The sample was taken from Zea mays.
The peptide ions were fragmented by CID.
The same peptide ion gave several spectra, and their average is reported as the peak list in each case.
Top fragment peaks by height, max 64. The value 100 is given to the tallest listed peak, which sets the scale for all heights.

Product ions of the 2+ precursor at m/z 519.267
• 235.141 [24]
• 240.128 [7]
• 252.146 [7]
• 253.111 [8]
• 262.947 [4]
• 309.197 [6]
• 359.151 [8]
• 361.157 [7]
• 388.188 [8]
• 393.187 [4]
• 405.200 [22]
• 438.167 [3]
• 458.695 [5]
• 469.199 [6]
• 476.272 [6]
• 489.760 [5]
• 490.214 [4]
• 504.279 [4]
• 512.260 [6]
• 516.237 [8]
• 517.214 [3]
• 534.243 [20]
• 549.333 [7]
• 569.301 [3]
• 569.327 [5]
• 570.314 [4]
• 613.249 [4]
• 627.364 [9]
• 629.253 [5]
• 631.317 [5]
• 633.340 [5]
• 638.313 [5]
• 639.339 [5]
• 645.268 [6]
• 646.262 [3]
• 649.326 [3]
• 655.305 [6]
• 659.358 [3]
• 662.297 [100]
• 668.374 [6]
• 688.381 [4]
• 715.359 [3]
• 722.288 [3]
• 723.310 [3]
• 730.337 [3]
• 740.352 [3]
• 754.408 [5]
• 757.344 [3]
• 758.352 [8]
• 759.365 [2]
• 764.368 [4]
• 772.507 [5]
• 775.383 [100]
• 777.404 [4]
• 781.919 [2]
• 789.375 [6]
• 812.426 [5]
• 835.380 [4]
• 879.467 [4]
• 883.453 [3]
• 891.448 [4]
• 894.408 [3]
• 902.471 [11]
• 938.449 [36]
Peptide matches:
1. VYLQETER (almost certain)
Modified residues: none
Elemental formula: C45H72N12O16
Calculated monoisotopic mass: 1036.5189 Da
Intensity explained: 62%
Order taken from the database: T6-R8
Fragment matches: a2 (235.141), internal-QET (359.151), y6(2+) (388.188), y3 (405.200), a4 (476.272), b4 (504.279), y4-H2O (516.237), y4-NH3 (517.214), y4 (534.243), b5 (633.340), y5-NH3 (645.268), y5-NH3 M+1 (646.262), y5 (662.297), y6-H2O (757.344), y6-NH3 (758.352), y6-NH3 M+1 (759.365), y6 (775.383), y7 (938.449)